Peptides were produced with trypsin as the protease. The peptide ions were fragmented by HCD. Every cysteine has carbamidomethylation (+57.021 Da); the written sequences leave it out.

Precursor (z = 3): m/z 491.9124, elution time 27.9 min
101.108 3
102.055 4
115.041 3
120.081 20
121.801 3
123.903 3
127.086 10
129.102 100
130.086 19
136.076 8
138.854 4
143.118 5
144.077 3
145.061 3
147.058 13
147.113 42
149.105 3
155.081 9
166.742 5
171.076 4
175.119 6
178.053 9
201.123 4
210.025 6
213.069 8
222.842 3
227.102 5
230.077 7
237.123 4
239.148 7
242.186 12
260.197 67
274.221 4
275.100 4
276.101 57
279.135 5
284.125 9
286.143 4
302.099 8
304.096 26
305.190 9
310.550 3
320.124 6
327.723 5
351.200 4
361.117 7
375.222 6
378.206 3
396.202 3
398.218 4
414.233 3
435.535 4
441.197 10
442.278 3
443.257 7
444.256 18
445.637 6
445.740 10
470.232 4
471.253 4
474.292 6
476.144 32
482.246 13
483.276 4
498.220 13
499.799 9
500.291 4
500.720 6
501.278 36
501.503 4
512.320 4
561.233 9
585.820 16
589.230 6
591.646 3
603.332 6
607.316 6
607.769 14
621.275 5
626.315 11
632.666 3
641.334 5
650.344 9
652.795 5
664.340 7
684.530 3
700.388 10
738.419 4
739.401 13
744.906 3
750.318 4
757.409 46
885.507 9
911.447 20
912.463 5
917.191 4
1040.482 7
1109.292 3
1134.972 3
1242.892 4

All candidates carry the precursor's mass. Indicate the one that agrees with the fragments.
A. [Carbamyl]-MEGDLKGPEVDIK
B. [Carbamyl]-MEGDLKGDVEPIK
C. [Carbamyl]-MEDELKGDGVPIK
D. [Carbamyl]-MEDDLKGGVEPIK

The peptide is [Carbamyl]-MEGDLKGPEVDIK (A).

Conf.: 0.99
Marked peaks: 101.108 immonium K, 102.055 immonium E, 127.086 int(GP-CO), 129.102 y1-H2O, 130.086 y1-NH3, 147.058 a1, 147.113 y1, 155.081 int(GP), 227.102 int(PE), 242.186 y2-H2O, 260.197 y2, 276.101 a2, 284.125 int(GPE), 302.099 int(EGD), 304.096 b2, 361.117 b3, 375.222 y3, 414.233 int(GDLK), 441.197 int(PEVD), 443.257 y8++, 474.292 y4, 476.144 b4, 499.799 y9++, 500.720 b9++, 561.233 a5, 585.820 y11++, 589.230 b5, 603.332 y5, 607.769 b11++, 641.334 y12-H2O++, 650.344 y12++, 700.388 y6, 739.401 y7-H2O, 757.409 y7, 885.507 y8